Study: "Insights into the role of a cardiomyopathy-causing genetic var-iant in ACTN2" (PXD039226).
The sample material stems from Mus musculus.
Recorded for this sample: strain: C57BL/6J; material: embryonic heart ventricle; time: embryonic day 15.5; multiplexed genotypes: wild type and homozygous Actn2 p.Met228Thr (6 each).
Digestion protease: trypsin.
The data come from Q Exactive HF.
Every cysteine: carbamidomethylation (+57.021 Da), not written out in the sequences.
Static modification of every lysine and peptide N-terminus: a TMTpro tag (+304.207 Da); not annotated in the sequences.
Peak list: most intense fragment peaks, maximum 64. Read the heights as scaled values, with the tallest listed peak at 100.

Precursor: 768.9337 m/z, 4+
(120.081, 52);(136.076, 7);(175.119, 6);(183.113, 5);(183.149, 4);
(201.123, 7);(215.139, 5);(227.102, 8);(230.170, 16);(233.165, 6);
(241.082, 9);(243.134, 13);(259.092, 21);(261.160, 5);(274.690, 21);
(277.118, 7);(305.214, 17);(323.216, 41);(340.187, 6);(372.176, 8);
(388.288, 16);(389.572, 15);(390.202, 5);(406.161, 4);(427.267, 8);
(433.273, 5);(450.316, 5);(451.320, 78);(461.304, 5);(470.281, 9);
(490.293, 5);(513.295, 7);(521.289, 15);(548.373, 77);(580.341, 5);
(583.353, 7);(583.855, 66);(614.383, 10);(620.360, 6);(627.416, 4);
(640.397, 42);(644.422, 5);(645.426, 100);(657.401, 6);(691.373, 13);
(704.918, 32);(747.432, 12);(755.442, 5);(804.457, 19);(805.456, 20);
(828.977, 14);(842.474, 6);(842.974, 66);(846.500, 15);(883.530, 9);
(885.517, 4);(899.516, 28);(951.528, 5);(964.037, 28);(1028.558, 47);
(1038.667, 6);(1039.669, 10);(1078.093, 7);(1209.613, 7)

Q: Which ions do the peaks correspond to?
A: [(451.320, "y1"), (548.373, "y2"), (274.690, "y2(2+)"), (645.426, "y3"), (323.216, "y3(2+)"), (805.456, "y4"), (521.289, "b2"), (620.360, "b3"), (583.855, "b5(2+)"), (640.397, "b6(2+)"), (704.918, "b7(2+)"), (842.974, "b9(2+)"), (899.516, "b10(2+)"), (964.037, "b11(2+)"), (1028.558, "b12(2+)"), (1078.093, "b13(2+)"), (627.416, "y3-H2O"), (215.139, "int(IE-CO)"), (233.165, "int(FL-CO)"), (241.082, "int(EE-H2O)"), (243.134, "int(IE)"), (259.092, "int(EE)"), (261.160, "int(FL)"), (277.118, "int(EF)"), (372.176, "int(IEE)"), (390.202, "int(EFL)"), (406.161, "int(EEF)"), (120.081, "immonium F"), (305.214, "tag ion")]

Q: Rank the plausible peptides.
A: TDVNKIEEFLEEVLCPPK (99%)